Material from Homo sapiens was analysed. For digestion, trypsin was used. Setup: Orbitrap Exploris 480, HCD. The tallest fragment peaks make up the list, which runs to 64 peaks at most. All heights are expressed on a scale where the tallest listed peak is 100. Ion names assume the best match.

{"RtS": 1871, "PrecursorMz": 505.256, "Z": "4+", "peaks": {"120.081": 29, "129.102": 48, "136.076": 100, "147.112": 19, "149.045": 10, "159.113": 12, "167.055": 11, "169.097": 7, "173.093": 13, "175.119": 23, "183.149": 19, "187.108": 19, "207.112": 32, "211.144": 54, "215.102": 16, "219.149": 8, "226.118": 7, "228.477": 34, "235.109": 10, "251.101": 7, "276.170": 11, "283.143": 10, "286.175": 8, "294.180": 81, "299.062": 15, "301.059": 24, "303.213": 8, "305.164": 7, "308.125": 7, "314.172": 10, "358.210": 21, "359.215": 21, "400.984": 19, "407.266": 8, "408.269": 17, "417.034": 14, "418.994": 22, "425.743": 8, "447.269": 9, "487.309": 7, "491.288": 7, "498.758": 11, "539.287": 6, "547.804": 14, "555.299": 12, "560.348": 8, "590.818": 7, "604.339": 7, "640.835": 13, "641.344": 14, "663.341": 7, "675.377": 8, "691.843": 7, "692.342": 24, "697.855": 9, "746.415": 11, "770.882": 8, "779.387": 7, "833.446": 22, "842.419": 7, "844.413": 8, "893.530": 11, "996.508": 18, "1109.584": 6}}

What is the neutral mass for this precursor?
By the relation M = (m/z − 1.00728) × 4, M is 2016.995 Da.

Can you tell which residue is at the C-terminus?
Arginine, R.

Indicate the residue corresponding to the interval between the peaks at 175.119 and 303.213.
For a gap of 128.094, the match is lysine (K), with residue mass 128.095.

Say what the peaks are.
y(1) = 175.12, y(2) = 303.21, y(4) = 560.35, y(7) = 893.53, y(7)++ = 447.27, y(9)++ = 547.80, y(11)++ = 640.84, y(12)++ = 697.86, y(13)++ = 779.39, b(2) = 215.10, b(3) = 314.17, y(9)-NH3++ = 539.29, y(13)-NH3++ = 770.88, y(14)-NH3++ = 844.41, a(2) = 187.11, a(3) = 286.18, imm(F) = 120.08, imm(Y) = 136.08

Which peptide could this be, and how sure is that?
1) VDVFYNGENSPVHKEKR (prob. 99%)
Likely also present: YATALYSAASKQNK [z=3] - y(1) = 147.11, b(2) = 235.11, y(5) = 604.34, y(6) = 675.38, y(7) = 746.42, y(8) = 833.45, y(9) = 996.51, y(10) = 1109.58